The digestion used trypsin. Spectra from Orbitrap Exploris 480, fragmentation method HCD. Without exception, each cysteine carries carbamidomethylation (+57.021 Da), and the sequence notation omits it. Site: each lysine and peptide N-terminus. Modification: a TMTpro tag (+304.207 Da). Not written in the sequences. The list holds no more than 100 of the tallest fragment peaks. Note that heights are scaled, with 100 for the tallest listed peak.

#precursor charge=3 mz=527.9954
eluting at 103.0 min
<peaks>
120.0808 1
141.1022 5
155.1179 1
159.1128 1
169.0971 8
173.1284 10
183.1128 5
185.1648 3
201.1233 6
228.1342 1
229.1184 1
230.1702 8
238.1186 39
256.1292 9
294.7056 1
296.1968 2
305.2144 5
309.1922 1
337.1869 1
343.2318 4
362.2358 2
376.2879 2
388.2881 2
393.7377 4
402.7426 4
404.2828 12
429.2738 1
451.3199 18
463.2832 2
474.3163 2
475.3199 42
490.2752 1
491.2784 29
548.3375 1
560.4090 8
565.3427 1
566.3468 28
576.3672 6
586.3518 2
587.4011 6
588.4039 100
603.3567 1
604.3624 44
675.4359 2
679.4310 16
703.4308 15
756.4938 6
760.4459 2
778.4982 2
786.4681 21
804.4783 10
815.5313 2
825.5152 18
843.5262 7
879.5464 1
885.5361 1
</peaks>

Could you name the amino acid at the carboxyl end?
The residue is lysine (K).

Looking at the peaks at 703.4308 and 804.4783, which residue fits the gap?
The gap comes to 101.0475. The residue that fits is threonine (T), residue mass 101.0477.

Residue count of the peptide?
Residue count: 9.

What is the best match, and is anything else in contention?
1. GELVTVLDK (0.99)

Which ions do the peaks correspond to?
305.21 (whole tag), 362.24 (b1), 451.32 (y1), 463.28 (a2), 491.28 (b2), 548.34 (y2-H2O), 566.35 (y2), 576.37 (a3), 586.35 (b3-H2O), 604.36 (b3), 675.44 (a4), 679.43 (y3), 703.43 (b4), 778.50 (y4), 786.47 (b5-H2O), 804.48 (b5), 879.55 (y5), 885.54 (b6-H2O)

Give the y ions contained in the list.
y1, y2, y3, y4 and y5.

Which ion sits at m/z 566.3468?
m/z 566.3468, ion y2, the last 2 residues (DK), charge 1+.

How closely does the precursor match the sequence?
From the calculated m/z, 527.9951, an error of +0.6 ppm follows.

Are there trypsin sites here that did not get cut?
Missed sites: 0.